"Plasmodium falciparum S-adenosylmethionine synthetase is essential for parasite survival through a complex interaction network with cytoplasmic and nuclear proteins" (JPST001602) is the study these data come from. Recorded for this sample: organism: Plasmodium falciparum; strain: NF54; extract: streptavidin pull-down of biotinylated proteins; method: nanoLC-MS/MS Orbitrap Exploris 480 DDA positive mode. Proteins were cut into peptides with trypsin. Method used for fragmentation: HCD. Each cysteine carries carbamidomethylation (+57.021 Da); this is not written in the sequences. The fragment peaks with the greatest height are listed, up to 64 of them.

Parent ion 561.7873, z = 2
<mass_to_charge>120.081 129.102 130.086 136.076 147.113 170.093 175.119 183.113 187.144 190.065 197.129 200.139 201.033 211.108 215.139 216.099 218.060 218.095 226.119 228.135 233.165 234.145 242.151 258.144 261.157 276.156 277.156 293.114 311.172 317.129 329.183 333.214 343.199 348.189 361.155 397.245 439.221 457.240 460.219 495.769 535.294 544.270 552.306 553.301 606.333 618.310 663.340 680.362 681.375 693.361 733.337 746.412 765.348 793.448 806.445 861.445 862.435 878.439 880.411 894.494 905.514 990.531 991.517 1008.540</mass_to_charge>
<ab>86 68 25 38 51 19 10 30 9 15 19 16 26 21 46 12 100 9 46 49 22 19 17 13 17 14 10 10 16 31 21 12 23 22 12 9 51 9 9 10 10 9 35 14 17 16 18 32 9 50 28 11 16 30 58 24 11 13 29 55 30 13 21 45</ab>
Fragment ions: y1 +K 147.113; y2 +S 234.145; y3 +V 333.214; y5 +AM 535.294; y6 +A 606.333; y7 +S 693.361; y8 +L 806.445; y9 +V 905.514; b2 +GC 218.060; b3 +V 317.129; y1-H2O 129.102; y1-NH3 130.086; a2 190.065; int. LSAA 343.199; int. SAAM 361.155
Best candidate: GCVLSAAMVSK (confidence 99%)
Mods: only the fixed ones
Elemental formula: C46H83N13O15S2
Calculated monoisotopic mass: 1121.5573 Da
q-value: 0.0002
Observed mass: 1121.560 Da
Residues whose order the peaks leave open: G1-C2, A7-M8